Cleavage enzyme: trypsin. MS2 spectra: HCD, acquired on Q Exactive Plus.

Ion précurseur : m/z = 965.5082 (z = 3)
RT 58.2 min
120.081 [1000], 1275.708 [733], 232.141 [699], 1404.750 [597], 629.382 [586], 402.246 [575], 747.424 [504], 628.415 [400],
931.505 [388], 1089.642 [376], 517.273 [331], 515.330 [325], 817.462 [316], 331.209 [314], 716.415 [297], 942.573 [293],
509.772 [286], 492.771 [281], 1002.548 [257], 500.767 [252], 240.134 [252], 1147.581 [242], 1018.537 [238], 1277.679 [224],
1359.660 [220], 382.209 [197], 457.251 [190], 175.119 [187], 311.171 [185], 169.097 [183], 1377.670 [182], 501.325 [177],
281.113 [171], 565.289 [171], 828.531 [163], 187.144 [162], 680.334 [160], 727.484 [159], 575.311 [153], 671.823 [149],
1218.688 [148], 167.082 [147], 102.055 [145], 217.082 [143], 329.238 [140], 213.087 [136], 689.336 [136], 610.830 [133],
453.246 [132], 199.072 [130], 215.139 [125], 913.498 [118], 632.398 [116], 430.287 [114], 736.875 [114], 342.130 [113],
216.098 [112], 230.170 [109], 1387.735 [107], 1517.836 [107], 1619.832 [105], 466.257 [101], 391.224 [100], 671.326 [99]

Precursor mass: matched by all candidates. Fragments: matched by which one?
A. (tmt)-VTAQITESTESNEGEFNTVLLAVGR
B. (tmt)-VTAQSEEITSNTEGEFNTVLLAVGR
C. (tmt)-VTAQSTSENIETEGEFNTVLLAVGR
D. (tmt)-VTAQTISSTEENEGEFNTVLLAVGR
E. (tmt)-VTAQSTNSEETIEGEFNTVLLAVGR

E
Tally of matched b and y ions: 17 for A, 19 for B, 20 for C, 17 for D and 24 for E.

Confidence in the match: confident, 99%
Peak labels:
120.081	imm(F)
1275.708	y12
232.141	y2
1404.750	y13
629.382	b4
402.246	y4
628.415	y6
931.505	b7
1089.642	y10
515.330	y5
817.462	b6
331.209	y3
716.415	b5
942.573	y9
1147.581	b9
1018.537	b8
1359.660	b11-H2O
175.119	y1
1377.670	b11
501.325	b3
828.531	y8
187.144	int TI-CO
727.484	y7
1218.688	y11
102.055	imm(E)
217.082	int SE
329.238	b1
199.072	int SE-H2O
215.139	int TI
913.498	b7-H2O
430.287	b2
216.098	int QS
230.170	tag ion
1517.836	y14